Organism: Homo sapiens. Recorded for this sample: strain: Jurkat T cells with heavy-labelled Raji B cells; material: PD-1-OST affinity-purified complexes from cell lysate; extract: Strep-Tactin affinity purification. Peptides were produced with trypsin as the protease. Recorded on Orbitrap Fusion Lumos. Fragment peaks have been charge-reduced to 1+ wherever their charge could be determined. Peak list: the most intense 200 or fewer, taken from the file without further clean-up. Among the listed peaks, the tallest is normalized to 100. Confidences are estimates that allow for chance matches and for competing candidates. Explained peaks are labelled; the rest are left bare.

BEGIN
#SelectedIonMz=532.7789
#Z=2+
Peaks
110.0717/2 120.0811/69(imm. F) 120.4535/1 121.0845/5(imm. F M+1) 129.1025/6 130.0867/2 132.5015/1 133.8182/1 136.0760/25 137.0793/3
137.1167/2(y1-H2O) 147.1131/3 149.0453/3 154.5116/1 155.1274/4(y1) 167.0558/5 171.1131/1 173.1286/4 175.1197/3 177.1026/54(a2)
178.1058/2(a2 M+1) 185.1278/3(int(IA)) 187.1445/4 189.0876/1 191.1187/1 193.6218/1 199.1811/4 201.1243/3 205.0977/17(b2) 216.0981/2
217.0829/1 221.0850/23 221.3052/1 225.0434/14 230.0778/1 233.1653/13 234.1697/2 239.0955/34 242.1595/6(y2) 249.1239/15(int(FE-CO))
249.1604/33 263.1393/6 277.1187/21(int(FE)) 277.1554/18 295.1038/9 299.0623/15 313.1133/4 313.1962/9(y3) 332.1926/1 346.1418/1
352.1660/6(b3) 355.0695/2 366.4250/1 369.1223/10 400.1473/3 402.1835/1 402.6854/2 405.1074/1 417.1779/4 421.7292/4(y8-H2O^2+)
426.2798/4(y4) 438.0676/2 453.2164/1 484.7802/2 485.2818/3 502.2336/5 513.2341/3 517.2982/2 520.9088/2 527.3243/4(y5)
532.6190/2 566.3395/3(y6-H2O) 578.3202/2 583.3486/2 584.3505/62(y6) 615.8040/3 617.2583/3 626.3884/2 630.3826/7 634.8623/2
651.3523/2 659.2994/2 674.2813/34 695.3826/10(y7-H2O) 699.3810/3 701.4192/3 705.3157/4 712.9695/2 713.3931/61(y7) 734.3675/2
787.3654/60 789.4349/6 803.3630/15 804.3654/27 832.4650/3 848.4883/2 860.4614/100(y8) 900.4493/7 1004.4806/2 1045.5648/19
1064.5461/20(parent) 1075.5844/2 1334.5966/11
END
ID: GFFEGTIASK[Label:13C(6)15N(2)]
Conf.: 0.99
Formula: C43[13C]6H73N9[15N]2O15
Theoretical neutral mass: 1063.5430 Da
Explained intensity: 48%
Cleavages seen: 8 of 9
Protein match: Coatomer subunit alpha (COPA, P53621)
Position in protein: 816-825
Protein's organism: Homo sapiens